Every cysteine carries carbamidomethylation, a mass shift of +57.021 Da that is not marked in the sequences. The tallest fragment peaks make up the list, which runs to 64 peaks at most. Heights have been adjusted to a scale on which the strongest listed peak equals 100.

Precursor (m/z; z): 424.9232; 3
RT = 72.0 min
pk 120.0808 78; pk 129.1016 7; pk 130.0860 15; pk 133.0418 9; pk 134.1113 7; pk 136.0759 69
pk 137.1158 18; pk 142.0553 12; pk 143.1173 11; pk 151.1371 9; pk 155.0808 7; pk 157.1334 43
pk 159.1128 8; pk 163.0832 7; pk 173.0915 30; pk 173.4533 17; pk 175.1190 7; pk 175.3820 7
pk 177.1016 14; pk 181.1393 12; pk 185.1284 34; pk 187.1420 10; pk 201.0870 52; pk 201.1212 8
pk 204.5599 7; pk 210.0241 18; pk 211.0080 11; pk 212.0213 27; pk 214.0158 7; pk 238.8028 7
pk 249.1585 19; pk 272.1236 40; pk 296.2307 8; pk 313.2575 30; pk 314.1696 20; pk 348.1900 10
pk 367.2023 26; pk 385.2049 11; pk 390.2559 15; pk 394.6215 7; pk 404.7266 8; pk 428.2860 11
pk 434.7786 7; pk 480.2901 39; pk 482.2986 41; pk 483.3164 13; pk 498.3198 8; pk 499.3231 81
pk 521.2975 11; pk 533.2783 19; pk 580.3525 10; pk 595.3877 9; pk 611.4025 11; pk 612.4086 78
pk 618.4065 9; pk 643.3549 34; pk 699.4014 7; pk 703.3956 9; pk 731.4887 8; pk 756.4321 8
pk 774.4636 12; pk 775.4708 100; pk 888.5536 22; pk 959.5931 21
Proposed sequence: LAEALYIADR[+6.0201]K[+4.0251] - firm, 99%
Modified residues: a heavy SILAC label on R10 and a SILAC label on K11
Formula: C51[13C]6H91[2H]4N15O17
Calculated mass: 1271.7483 Da
Precursor mass error: -0.4 ppm
Bonds covered: 9 of 10
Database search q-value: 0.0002
Protein: SNW domain-containing protein 1 (SNW1, Q13573)
Location: 287-297
Residues the ladder does not order: L1-A2
Peak identities: {"y1-NH3": 134.11, "Y immonium": 136.08, "y1": 151.14, "y2++": 157.13, "internal-AE-CO": 173.09, "b2": 185.13, "internal-AE": 201.09, "internal-AEA": 272.12, "y2-NH3": 296.23, "y2": 313.26, "b3": 314.17, "internal-ALY": 348.19, "b4-H2O": 367.20, "b4": 385.20, "y3": 428.29, "y4-NH3": 482.30, "y4": 499.32, "y5-NH3": 595.39, "y5": 612.41, "b7-H2O": 756.43, "y6": 775.47, "y7": 888.55, "y8": 959.59}

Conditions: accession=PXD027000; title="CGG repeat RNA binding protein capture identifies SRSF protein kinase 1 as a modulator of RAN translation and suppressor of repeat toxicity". This one is from Homo sapiens. Sample details: strain: HEK293T; material: cells; extract: FLAG pull-down of PP7-tagged RNA. Enzyme used for proteolysis: trypsin. Measured on Orbitrap Fusion (HCD).